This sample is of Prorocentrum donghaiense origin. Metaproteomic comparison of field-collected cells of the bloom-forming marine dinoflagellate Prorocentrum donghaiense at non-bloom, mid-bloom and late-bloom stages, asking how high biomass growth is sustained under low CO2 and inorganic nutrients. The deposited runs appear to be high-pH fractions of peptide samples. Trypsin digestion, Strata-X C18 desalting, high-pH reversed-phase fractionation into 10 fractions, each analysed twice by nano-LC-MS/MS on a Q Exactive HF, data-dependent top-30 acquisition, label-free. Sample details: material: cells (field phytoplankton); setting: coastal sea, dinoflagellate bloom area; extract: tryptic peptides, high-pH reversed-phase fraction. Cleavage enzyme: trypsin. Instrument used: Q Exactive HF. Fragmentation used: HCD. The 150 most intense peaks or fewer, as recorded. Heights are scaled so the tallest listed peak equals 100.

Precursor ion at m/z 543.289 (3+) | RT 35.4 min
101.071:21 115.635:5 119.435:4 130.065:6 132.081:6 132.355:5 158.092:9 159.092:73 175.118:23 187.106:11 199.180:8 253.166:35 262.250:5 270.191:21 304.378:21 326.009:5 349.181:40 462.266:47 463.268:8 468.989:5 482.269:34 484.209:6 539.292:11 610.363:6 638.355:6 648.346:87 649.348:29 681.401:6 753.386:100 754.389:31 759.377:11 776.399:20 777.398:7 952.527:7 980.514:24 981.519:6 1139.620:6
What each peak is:
* 175.118 = y1
* 349.181 = y3
* 462.266 = y4
* 648.346 = y5
* 776.399 = y6
* 270.191 = b2
* 482.269 = b4
* 539.292 = b5
* 638.355 = b6
* 753.386 = b7
* 980.514 = b9
* 158.092 = y1-NH3
* 759.377 = y6-NH3
* 253.166 = b2-NH3
* 610.363 = a6
* 101.071 = imm. Q
* 159.092 = imm. W
* 463.268 = y4+i
* 649.348 = y5+i
* 754.389 = b7+i
* 777.398 = y6+i
* 981.519 = b9+i
Best hit: LRPN[+0.9840]GVDVQWLSSR
Estimated probability: 98%
Modifications: deamidation on N4
Elemental formula: C71H114N22O22
Calculated monoisotopic mass: 1626.8478 Da
Matched intensity: 86%
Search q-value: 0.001
Neutral mass: 1626.845 Da